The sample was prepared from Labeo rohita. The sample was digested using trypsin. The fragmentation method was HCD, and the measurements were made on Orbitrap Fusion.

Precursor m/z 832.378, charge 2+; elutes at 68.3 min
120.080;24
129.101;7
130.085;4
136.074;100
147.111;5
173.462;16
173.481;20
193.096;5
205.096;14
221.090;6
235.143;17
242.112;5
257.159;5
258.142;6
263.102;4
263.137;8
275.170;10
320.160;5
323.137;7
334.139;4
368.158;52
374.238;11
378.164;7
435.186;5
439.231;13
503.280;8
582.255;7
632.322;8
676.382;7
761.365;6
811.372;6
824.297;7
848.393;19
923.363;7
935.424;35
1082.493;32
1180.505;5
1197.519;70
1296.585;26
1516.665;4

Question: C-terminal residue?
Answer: Lysine, symbol K.

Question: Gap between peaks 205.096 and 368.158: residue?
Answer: Delta = 163.062; match: tyrosine (Y) (residue mass 163.063).

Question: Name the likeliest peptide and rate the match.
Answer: FGYVDFSSEEEVQK
Chance of being right: 0.99

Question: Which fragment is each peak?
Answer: 147.111: y1; 275.170: y2; 374.238: y3; 503.280: y4; 632.322: y5; 761.365: y6; 848.393: y7; 935.424: y8; 1082.493: y9; 1197.519: y10; 1296.585: y11; 1516.665: y13; 205.096: b2; 368.158: b3; 582.255: b5; 129.101: y1-H2O; 130.085: y1-NH3; 257.159: y2-H2O; 258.142: y2-NH3; 193.096: GY-CO internal; 221.090: GY internal; 235.143: YV-CO internal; 263.102: DF internal; 263.137: YV internal; 320.160: GYV internal; 378.164: YVD internal; 435.186: GYVD internal; 120.080: Imm-F; 136.074: Imm-Y